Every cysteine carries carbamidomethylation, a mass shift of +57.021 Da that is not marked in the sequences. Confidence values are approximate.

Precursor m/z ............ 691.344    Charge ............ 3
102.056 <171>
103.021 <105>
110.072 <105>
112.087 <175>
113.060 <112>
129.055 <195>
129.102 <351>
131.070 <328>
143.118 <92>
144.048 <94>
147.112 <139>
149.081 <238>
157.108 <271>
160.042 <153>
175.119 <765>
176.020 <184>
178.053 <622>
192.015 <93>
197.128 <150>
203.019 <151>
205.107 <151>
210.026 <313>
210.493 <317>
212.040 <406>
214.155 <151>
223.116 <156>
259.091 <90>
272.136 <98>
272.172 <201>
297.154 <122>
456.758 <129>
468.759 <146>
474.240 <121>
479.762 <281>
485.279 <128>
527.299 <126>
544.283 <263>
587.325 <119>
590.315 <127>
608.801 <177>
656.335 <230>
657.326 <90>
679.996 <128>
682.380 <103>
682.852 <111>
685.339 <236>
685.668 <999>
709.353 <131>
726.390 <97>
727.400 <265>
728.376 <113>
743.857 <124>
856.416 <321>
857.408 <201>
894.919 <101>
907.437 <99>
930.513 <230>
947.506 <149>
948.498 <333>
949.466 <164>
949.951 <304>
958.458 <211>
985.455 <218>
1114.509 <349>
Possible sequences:
#1 RQLEEAEEESQRINANR | 0.99
Formula: C82H138N30O33 | Calculated mass: 2071.0043 Da | Share of listed intensity explained: 44% | Backbone bonds with an ion: 9 of 16 | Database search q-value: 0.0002 | Organism: Mus musculus
Fragment ions:
102.056,immonium E
112.087,immonium R-NH3
157.108,y1-H2O
175.119,y1
272.136,y2-NH3
474.240,y4
479.762,y8++
485.279,int(SQRI)
527.299,b4
544.283,y9++
587.325,y5
608.801,y10++
656.335,b5
685.339,parent-H2O+++
685.668,parent-NH3+++
709.353,b6-H2O
726.390,y6-NH3
856.416,b7
949.466,b16++
949.951,y16-NH3++
958.458,y16++
985.455,b8
1114.509,b9

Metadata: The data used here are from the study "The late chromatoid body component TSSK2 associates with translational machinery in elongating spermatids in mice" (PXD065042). Material from Mus musculus was analysed. Conditions of this sample: strain: C57BL/6; material: testis lysate; treatment: anti-TSSK2 immunoprecipitation; extract: co-immunoprecipitation on Protein G beads. enzyme=trypsin. Spectra were recorded on Q Exactive HF using HCD fragmentation.